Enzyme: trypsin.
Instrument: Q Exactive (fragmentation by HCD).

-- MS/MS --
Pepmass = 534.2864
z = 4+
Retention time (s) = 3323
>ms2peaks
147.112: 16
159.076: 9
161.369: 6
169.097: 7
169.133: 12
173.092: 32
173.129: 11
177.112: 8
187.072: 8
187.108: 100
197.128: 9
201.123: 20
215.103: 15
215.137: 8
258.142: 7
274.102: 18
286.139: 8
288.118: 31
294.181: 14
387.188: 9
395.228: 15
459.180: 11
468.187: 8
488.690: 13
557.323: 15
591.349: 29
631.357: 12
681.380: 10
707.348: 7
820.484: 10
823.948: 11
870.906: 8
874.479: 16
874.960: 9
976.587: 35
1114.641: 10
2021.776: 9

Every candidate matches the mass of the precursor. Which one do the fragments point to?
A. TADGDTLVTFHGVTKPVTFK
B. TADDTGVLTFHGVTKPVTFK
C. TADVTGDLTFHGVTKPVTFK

It is C, TADVTGDLTFHGVTKPVTFK.

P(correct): 99%
Fragment annotation: {"187.108": "internal DV-CO", "976.587": "y9", "173.092": "b2", "288.118": "b3", "591.349": "y5", "201.123": "internal VT", "274.102": "internal TGD", "147.112": "y1", "874.479": "y16^2", "215.103": "internal DV", "395.228": "y3", "557.323": "y10^2", "294.181": "y2", "169.133": "internal PV-CO", "823.948": "y15^2", "173.129": "internal VT-CO", "820.484": "y7", "681.380": "y12^2", "387.188": "b4", "159.076": "internal TG", "197.128": "internal PV", "215.137": "internal LT", "187.072": "internal AD", "286.139": "internal ADV", "258.142": "internal VTG"}